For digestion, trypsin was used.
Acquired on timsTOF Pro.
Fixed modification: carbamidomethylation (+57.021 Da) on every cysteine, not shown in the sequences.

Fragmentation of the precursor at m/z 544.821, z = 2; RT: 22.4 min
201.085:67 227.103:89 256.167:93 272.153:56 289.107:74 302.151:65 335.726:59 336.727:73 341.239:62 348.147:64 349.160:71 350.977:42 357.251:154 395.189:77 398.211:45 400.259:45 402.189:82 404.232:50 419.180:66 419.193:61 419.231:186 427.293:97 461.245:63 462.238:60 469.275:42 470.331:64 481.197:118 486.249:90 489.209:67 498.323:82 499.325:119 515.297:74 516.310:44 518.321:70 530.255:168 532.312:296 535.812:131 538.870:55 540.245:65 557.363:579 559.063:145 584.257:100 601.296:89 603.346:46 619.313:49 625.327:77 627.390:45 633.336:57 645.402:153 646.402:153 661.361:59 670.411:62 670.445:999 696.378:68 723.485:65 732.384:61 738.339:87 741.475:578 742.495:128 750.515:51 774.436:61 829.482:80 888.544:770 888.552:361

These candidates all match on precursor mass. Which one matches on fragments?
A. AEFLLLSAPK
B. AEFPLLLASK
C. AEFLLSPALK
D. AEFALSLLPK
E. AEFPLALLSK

D, AEFALSLLPK.

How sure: 99%
Peak identities: y3+ +LPK 357.251, y4+ +L 470.331, y5+ +S 557.363, y6+ +L 670.445, y6++ 335.726, y7+ +A 741.475, y8+ +F 888.552, b2+ +AE 201.085, b3+ +F 348.147, b4+ +A 419.193, b6+ +LS 619.313, b7+ +L 732.384, y7-H2O+ 723.485, b6-H2O+ 601.296, parent-H2O++ 535.812